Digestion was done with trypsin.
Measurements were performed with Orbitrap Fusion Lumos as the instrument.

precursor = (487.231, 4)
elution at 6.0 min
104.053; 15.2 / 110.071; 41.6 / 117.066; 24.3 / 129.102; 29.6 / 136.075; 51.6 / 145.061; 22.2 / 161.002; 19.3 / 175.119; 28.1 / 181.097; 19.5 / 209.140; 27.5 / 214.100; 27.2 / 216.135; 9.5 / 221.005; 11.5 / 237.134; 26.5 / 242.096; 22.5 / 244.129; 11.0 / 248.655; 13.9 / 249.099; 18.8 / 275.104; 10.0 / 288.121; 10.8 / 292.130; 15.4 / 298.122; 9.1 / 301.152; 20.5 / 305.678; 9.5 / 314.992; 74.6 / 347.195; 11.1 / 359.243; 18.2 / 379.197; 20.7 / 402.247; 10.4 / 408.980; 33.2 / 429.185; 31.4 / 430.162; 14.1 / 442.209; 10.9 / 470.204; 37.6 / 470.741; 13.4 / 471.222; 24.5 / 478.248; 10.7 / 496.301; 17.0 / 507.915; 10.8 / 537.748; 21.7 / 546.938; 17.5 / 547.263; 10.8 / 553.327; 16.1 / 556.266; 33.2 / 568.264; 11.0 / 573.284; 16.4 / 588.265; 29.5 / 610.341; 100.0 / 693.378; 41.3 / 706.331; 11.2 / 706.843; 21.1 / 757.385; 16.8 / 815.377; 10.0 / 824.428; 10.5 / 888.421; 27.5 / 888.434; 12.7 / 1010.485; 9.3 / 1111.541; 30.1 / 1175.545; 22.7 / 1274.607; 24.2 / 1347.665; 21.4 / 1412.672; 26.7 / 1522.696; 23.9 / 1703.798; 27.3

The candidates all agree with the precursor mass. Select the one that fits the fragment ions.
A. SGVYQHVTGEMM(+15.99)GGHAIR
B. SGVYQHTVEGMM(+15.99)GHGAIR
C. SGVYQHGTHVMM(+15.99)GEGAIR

Selected: A, SGVYQHVTGEMM(+15.99)GGHAIR. Matched b and y ions by option: 19 for A, 15 for B and 8 for C.

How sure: near certain, 98%
Peak identities: M immonium at 104.053; H immonium at 110.071; a2 at 117.066; Y immonium at 136.075; b2 at 145.061; y1 at 175.119; int(HV-28) at 209.140; a3 at 216.135; int(HV) at 237.134; b3 at 244.129; y4^2 at 248.655; int(TGE) at 288.121; int(YQ) at 292.130; y6^2 at 305.678; y7-64^2 at 347.195; y3 at 359.243; y7^2 at 379.197; y13^3 at 471.222; y4 at 496.301; y10^2 at 537.748; y5 at 553.327; y15^3 at 568.264; y11^2 at 588.265; y6 at 610.341; y7-64 at 693.378; y13^2 at 706.331; y7 at 757.385; y8-64 at 824.428; y8 at 888.421; y10-64 at 1010.485; y11-64 at 1111.541; y11 at 1175.545; y12 at 1274.607; y13-64 at 1347.665; y14-17 at 1522.696